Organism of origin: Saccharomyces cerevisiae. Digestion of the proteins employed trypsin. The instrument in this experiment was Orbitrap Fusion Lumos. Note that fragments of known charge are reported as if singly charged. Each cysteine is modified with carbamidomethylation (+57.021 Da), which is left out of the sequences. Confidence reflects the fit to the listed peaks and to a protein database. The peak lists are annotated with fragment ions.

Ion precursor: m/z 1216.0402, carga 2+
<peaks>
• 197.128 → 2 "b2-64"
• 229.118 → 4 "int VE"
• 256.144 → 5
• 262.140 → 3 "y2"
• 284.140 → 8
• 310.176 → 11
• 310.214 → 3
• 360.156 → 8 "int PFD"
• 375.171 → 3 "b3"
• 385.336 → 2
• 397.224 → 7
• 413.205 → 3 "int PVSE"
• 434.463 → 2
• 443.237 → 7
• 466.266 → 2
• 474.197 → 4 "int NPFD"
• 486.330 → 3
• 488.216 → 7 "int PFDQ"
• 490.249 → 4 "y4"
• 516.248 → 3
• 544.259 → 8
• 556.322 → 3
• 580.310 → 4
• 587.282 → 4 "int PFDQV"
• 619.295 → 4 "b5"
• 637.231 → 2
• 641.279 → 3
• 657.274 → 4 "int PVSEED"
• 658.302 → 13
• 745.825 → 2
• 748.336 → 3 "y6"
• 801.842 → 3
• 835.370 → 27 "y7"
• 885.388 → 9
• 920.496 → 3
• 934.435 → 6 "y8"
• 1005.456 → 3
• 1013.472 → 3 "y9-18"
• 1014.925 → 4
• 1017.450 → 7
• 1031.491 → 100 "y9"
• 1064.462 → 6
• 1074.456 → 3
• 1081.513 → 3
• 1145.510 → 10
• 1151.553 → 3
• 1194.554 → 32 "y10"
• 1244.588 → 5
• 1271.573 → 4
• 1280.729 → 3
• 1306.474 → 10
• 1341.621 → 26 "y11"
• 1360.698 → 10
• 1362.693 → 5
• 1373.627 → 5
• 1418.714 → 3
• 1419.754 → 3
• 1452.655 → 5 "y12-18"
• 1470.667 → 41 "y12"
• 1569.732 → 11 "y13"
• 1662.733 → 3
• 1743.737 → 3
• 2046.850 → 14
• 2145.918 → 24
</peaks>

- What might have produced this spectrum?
  #1 LM(+15.99)NPFDQVEFYPVSEEDLDK (90%)

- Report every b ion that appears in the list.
  b3 and b5.

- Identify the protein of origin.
  Urea amidolyase (DUR1,2, P32528), residues 1665 to 1684.